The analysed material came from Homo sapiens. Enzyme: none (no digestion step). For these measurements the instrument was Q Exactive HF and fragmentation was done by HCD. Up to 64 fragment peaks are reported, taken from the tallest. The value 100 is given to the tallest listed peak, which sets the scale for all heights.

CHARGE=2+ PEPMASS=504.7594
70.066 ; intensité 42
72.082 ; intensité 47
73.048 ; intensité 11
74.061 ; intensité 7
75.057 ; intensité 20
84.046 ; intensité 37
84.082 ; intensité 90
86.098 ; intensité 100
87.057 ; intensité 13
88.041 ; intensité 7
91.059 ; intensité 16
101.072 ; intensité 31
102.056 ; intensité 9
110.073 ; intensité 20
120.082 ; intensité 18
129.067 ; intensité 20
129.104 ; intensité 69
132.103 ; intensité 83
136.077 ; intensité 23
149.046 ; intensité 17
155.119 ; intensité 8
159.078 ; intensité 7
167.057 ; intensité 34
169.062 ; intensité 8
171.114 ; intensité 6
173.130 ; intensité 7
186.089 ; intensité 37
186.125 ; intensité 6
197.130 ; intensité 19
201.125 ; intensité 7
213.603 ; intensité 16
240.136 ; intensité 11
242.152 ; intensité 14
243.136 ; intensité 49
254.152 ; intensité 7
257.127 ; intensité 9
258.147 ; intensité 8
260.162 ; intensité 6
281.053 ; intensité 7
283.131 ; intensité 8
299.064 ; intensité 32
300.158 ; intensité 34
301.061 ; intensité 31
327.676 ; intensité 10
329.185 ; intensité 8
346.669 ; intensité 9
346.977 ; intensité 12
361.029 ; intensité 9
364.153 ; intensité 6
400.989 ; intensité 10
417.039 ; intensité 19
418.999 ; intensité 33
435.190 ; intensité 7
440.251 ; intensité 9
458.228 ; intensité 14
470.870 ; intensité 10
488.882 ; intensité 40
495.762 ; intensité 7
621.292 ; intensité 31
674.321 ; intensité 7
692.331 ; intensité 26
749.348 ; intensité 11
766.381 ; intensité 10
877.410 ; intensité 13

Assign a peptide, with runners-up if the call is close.
KEAEYAGQL
How sure: 0.99

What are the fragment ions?
  84.046 Imm-E-H2O
  84.082 Imm-K-NH3
  86.098 Imm-L/I
  101.072 Imm-Q
  102.056 Imm-E
  132.103 y1
  136.077 Imm-Y
  240.136 b2-H2O
  242.152 y2-H2O
  243.136 y2-NH3
  257.127 int. AGQ
  258.147 b2
  260.162 y2
  300.158 y3-NH3
  329.185 b3
  346.669 b6(2+)
  364.153 int. AEY
  435.190 int. AEYA
  458.228 b4
  621.292 b5
  674.321 b6-H2O
  692.331 b6
  749.348 b7
  877.410 b8

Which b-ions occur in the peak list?
b2, b3, b4, b5, b6, b7 and b8.

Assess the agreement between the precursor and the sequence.
The theoretical m/z is 504.7535, which gives an error of +11.8 ppm.

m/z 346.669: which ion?
Ion b6(2+) is the peak at m/z 346.669: the first 6 residues (KEAEYA), charge 2+.

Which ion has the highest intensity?
m/z 86.098 is due to Imm-L/I, that is, the immonium ion of leucine or isoleucine.